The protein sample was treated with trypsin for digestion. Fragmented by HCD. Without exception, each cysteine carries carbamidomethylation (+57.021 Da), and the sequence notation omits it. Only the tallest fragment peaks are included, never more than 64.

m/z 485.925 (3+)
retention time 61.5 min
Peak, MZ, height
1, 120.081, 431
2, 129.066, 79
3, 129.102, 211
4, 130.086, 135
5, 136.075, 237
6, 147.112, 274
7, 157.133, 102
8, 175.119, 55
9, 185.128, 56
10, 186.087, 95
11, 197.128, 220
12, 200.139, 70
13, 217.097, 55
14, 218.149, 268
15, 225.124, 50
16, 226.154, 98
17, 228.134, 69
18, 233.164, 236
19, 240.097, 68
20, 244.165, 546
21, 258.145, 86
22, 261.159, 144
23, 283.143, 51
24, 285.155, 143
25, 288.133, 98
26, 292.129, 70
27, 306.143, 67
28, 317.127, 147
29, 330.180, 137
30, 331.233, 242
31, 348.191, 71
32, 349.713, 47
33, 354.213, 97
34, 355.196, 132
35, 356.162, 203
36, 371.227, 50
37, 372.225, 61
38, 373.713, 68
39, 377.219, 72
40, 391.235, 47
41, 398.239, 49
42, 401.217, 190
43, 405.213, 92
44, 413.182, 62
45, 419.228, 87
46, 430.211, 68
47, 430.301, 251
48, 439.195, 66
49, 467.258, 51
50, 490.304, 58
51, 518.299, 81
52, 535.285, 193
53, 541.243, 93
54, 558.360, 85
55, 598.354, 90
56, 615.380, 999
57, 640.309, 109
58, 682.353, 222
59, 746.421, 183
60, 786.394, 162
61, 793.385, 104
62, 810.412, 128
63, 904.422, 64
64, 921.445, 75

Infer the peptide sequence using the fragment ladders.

A precursor at m/z 485.925 with charge 3+ means a neutral mass of 1454.753 Da.

The y series goes from the C-terminus, and its starting value is water plus a proton (19.018):
y1 147.112: +128.094 = K
y2 244.165: +97.053 = P
y3 372.225: +128.060 = Q
y4 535.285: +163.060 = Y
y5 682.353: +147.068 = F
y6 810.412: +128.059 = Q
From: last y ion; to: whole peptide (MH+); difference: 645.35 = an open gap

Series: b; read from: N-terminus; start: a proton (1.007):
b2 261.159: +260.152 = a gap, perhaps F + L/I
b3 348.191: +87.032 = S
b4 419.228: +71.037 = A
b5 518.299: +99.071 = V

Across the two ladders, b 518.299 to the complement of y 810.412: 128.06 = Q

The steps fix [gap 260.152]SAVQQFYQPK, where a mass stands for residues that they leave open.

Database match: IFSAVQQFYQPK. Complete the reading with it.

The gap of 260.152 is IF, calculated 260.152.
Peptide mass: 1454.756 Da (calculated).

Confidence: 0.99
Explained peaks:
- y1, 147.11
- y2, 244.17
- y3, 372.23
- y4, 535.29
- y5, 682.35
- y6, 810.41
- b2, 261.16
- b3, 348.19
- b4, 419.23
- b5, 518.30
- y1-H2O, 129.10
- y1-NH3, 130.09
- y2-H2O, 226.15
- y3-H2O, 354.21
- y3-NH3, 355.20
- y6-NH3, 793.39
- y7-NH3, 921.45
- b3-H2O, 330.18
- b4-H2O, 401.22
- a2, 233.16
- a4, 391.24
- a5, 490.30
- int(SAV), 258.15
- int(FSA-H2O), 288.13
- int(FSA), 306.14
- int(FSAV), 405.21
- int(QFY), 439.20
- immonium F, 120.08
- immonium Y, 136.08